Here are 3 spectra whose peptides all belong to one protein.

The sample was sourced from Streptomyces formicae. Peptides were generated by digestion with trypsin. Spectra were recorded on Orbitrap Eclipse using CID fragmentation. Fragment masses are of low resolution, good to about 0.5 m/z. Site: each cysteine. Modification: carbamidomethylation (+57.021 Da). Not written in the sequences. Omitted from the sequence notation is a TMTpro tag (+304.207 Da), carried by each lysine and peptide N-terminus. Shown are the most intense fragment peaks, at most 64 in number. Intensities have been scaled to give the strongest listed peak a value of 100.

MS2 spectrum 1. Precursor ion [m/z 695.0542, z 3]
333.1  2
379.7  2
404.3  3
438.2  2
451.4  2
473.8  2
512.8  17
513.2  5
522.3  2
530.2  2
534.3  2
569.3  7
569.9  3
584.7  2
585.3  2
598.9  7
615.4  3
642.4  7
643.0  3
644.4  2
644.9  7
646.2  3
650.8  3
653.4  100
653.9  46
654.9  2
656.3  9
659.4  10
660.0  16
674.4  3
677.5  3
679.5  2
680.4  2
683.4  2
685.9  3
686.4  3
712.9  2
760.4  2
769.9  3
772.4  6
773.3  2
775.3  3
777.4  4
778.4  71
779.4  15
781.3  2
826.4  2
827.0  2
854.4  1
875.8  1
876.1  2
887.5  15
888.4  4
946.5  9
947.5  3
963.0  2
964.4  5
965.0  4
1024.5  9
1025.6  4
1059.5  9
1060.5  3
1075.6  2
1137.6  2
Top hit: VGTTDPALHDLNLVTGR (99%)
Identified fragments: 333.1 = y3, 659.4 = y6, 772.4 = y7, 887.5 = y8, 1024.5 = y9, 512.8 = y9²⁺, 1137.6 = y10, 569.3 = y10²⁺, 653.4 = y12²⁺, 404.3 = b1, 778.4 = b5, 946.5 = b7, 1059.5 = b8, 598.9 = b9²⁺, 656.3 = b10²⁺, 712.9 = b11²⁺, 769.9 = b12²⁺, 826.4 = b13²⁺, 876.1 = b14²⁺, 534.3 = a3, 773.3 = y7 isotope, 779.4 = b5 isotope, 888.4 = y8 isotope, 947.5 = b7 isotope, 1025.6 = y9 isotope, 1060.5 = b8 isotope

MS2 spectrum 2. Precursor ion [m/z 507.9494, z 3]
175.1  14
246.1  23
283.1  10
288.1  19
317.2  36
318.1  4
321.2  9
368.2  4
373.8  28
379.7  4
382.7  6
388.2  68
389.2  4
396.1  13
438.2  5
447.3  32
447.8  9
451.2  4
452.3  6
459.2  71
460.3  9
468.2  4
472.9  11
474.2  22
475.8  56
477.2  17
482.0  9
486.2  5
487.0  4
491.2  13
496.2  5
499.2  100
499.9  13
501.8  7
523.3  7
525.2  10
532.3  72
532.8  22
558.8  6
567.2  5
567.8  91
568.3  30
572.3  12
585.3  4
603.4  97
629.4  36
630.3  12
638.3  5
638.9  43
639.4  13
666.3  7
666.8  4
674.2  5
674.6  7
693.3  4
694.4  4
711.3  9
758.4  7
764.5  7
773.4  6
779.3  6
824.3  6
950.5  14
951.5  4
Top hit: FGPSAEGLAAAAR (99%)
Identified fragments: 175.1 = y1, 246.1 = y2, 317.2 = y3, 388.2 = y4, 459.2 = y5, 572.3 = y6, 629.4 = y7, 758.4 = y8, 379.7 = y8²⁺, 452.3 = b1, 693.3 = b4, 764.5 = b5, 447.3 = b6²⁺, 950.5 = b7, 475.8 = b7²⁺, 532.3 = b8²⁺, 567.8 = b9²⁺, 603.4 = b10²⁺, 638.9 = b11²⁺, 438.2 = b6-H2O²⁺, 523.3 = b8-H2O²⁺, 558.8 = b9-H2O²⁺, 389.2 = y4 isotope, 460.3 = y5 isotope, 630.3 = y7 isotope, 951.5 = b7 isotope

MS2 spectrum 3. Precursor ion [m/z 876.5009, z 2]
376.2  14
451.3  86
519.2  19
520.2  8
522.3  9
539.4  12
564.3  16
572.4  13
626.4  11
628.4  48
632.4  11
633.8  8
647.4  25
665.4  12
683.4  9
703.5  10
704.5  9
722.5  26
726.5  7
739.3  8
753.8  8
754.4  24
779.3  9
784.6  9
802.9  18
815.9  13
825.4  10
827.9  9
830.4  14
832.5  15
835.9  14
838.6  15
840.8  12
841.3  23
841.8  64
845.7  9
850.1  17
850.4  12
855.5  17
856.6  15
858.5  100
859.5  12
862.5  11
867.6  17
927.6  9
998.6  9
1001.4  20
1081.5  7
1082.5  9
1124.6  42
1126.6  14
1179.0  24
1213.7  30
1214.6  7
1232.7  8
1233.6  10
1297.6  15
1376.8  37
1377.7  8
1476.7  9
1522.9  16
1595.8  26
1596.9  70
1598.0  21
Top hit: AYSGAAALDVALAVR (99%)
Identified fragments: 628.4 = y6, 927.6 = y9, 998.6 = y10, 1126.6 = y12, 1213.7 = y13, 1376.8 = y14, 376.2 = b1, 539.4 = b2, 626.4 = b3, 683.4 = b4, 754.4 = b5, 825.4 = b6, 1124.6 = b9, 665.4 = b4-H2O, 867.6 = precursor-H2O²⁺, 1214.6 = y13 isotope, 1377.7 = y14 isotope

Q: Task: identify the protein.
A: Polyketide chain length factor (KY5_6668c, A0A291QJK1).

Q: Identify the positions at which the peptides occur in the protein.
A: FGPSAEGLAAAAR (268-280), AYSGAAALDVALAVR (337-351), VGTTDPALHDLNLVTGR (364-380).

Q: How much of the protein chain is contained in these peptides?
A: The peptides cover 45 of the 415 residues, i.e. 11%.